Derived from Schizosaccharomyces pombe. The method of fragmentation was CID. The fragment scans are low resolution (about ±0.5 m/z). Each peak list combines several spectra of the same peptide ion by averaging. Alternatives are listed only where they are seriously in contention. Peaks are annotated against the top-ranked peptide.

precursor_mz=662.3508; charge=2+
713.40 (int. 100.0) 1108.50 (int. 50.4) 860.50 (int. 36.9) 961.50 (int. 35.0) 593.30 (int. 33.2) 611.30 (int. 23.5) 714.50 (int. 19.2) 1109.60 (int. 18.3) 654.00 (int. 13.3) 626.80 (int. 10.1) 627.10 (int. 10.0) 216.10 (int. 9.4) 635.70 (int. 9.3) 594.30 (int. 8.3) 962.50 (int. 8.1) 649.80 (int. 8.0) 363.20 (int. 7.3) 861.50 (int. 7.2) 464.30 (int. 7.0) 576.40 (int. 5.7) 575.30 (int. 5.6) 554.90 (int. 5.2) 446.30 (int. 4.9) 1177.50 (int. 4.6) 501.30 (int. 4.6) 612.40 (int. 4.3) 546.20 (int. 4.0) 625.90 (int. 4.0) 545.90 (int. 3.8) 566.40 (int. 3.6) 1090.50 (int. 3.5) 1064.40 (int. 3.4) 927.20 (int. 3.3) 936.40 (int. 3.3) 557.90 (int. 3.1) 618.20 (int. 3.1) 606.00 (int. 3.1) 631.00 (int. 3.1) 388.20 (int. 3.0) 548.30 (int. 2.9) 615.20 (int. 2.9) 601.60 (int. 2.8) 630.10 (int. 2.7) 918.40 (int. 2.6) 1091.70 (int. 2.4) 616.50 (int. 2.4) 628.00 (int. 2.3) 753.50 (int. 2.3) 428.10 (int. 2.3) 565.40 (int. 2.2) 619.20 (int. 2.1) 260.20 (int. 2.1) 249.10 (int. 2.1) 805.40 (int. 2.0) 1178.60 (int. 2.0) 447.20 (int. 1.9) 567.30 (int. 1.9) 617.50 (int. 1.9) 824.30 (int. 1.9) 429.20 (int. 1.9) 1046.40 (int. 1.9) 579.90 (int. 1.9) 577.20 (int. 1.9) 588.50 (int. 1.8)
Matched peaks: 216.10 (b2+), 260.20 (y2+), 363.20 (b3+), 388.20 (y3+), 446.30 (b4-H2O+), 464.30 (b4+), 501.30 (y4+), 554.90 (y9++), 593.30 (b5-H2O+), 594.30 (b5-H2O+ 13C), 611.30 (b5+), 612.40 (b5+ 13C), 616.50 (y5+), 713.40 (y6+), 714.50 (y6+ 13C), 805.40 (b7-H2O+), 860.50 (y7+), 861.50 (y7+ 13C), 918.40 (b8-H2O+), 936.40 (b8+), 961.50 (y8+), 962.50 (y8+ 13C), 1064.40 (b9+), 1090.50 (y9-H2O+), 1091.70 (y9-H2O+ 13C), 1108.50 (y9+), 1109.60 (y9+ 13C), 1177.50 (b10+), 1178.60 (b10+ 13C)
Possible sequences:
1) SQFTFPDLQLK (99%)
Mods: none; Elemental formula: C62H94N14O18; Monoisotopic mass: 1322.6871 Da; Protein match: L-2-aminoadipate reductase (lys1, P40976)